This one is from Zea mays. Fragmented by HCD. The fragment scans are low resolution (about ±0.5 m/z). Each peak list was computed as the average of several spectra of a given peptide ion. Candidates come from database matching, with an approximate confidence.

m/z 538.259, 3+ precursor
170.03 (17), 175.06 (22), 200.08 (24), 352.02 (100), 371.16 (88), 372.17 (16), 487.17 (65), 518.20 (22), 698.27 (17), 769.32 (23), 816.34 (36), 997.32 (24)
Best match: M[Oxidation]LQNLDLDHPDSAK (0.60)
Matched peaks: [(371.16, "y10^3 or b3-H2O"), (997.32, "y9"), (200.08, "y2-H2O"), (769.32, "y7"), (698.27, "b12^2")]